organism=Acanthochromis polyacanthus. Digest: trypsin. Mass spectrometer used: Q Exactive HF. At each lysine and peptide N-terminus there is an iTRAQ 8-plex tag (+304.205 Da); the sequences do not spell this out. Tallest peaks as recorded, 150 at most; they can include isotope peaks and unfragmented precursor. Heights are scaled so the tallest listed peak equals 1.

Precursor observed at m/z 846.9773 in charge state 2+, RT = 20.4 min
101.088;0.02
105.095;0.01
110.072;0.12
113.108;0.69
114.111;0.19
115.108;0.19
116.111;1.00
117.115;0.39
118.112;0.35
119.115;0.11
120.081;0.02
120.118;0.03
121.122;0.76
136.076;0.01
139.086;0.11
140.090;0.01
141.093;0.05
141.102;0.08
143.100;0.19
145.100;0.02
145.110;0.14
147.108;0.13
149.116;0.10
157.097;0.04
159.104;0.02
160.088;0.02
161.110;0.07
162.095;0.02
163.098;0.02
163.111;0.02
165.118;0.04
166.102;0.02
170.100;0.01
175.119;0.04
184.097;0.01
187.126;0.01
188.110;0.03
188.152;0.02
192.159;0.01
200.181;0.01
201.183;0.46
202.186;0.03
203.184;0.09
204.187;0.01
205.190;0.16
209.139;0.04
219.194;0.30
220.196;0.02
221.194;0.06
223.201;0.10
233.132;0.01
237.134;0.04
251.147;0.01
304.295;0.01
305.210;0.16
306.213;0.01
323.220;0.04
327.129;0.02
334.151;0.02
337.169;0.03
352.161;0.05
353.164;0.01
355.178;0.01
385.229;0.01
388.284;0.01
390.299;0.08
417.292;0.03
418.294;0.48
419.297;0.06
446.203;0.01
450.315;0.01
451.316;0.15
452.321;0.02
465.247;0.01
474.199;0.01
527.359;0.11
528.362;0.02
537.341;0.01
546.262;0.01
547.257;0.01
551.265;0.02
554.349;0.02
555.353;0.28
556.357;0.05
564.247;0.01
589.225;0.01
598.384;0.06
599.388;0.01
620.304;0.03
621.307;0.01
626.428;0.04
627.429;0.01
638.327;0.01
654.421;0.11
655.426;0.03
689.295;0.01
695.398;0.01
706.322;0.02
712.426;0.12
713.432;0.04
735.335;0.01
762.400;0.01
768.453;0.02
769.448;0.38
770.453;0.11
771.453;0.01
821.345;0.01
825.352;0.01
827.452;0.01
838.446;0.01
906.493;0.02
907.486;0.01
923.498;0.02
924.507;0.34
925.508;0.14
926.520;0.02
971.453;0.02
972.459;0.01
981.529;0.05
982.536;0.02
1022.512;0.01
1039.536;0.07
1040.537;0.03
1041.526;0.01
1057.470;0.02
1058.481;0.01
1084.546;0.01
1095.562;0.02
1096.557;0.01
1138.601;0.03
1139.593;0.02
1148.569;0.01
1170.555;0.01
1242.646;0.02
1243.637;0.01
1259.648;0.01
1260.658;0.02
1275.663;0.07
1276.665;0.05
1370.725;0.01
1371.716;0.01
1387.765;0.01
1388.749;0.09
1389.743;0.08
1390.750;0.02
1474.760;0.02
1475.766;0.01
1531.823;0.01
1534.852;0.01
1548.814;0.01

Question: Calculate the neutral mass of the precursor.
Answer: First m/z − 1.00728, then × 2: 1691.940 Da.

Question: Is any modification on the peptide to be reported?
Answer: No, none to report.

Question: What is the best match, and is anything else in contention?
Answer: LHVDPDNFK [0.99]

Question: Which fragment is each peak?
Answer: 451.32 = y1 | 598.38 = y2 | 712.43 = y3 | 827.45 = y4 | 924.51 = y5 | 1039.54 = y6 | 1138.60 = y7 | 1275.66 = y8 | 638.33 = y8++ | 418.29 = b1 | 555.35 = b2 | 654.42 = b3 | 769.45 = b4 | 385.23 = b4++ | 981.53 = b6 | 1095.56 = b7 | 1242.65 = b8 | 695.40 = y3-NH3 | 906.49 = y5-H2O | 1022.51 = y6-NH3 | 537.34 = b2-H2O | 390.30 = a1 | 527.36 = a2 | 626.43 = a3 | 209.14 = int HV-CO | 237.13 = int HV | 327.13 = int PDN | 352.16 = int HVD | 474.20 = int PDNF | 110.07 = imm H | 305.21 = intact tag | 113.11 = reporter ion | 114.11 = reporter ion | 115.11 = reporter ion | 116.11 = reporter ion | 117.12 = reporter ion | 118.11 = reporter ion | 119.12 = reporter ion | 120.12 = reporter ion | 121.12 = reporter ion | 306.21 = intact tag isotope | 353.16 = int HVD isotope | 419.30 = b1 isotope | 452.32 = y1 isotope | 528.36 = a2 isotope | 556.36 = b2 isotope | 599.39 = y2 isotope | 627.43 = a3 isotope | 655.43 = b3 isotope | 713.43 = y3 isotope | 770.45 = b4 isotope | 771.45 = b4 2nd isotope | 925.51 = y5 isotope | 982.54 = b6 isotope | 1040.54 = y6 isotope | 1096.56 = b7 isotope | 1276.67 = y8 isotope